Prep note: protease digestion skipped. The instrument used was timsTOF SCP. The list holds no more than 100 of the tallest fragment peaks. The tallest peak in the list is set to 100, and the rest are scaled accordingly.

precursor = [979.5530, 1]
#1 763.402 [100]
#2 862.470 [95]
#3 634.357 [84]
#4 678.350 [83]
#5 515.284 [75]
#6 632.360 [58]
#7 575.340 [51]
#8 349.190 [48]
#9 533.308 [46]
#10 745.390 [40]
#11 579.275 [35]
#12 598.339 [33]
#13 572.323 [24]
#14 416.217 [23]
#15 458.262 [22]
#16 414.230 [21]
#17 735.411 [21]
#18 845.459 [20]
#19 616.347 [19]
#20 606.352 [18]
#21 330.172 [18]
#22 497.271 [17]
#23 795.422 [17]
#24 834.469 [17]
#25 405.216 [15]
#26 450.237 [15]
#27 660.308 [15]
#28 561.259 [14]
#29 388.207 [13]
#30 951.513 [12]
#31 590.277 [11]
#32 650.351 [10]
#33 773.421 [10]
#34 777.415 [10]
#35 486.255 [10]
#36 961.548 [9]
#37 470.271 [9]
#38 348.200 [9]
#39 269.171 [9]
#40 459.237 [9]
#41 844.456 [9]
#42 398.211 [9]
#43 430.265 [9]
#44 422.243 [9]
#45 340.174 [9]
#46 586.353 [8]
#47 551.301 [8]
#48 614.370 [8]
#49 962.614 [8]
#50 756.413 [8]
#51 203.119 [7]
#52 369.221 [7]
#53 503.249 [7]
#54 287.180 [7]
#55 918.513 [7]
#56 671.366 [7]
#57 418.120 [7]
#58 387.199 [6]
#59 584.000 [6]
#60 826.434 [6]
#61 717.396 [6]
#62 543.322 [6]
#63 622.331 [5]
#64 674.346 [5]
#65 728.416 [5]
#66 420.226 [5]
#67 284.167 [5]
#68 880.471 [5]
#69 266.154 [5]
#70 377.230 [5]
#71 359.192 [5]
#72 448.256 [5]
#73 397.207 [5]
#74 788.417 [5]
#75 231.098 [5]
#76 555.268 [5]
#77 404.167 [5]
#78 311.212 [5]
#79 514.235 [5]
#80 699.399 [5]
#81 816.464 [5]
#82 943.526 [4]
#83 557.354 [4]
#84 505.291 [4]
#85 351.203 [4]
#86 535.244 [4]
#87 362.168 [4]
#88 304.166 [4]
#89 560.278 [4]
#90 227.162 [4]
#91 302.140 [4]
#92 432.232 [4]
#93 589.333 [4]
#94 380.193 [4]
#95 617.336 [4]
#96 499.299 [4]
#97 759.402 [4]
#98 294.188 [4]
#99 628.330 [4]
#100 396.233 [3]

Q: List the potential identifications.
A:
1. ALYGKTEVV (confident)

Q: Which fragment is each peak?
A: 763.402 [b7], 862.470 [b8], 634.357 [b6], 632.360 [y6], 575.340 [y5], 349.190 [internal YGK], 533.308 [b5], 745.390 [b7-H2O], 416.217 [internal GKTE], 458.262 [internal KTEV], 735.411 [a7], 616.347 [b6-H2O], 330.172 [internal TEV], 795.422 [y7], 834.469 [a8], 405.216 [b4], 450.237 [internal YGKT], 777.415 [y7-H2O], 961.548 [parent-H2O], 844.456 [b8-H2O], 387.199 [b4-H2O], 359.192 [internal KTE], 231.098 [internal TE], 617.336 [b6-NH3]

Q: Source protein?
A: Caskin-2 (CASKIN2, Q8WXE0), residues 229 to 237.

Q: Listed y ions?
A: y5, y6 and y7.

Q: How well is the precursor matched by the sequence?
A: The theoretical m/z is 979.5459, which gives an error of +7.3 ppm.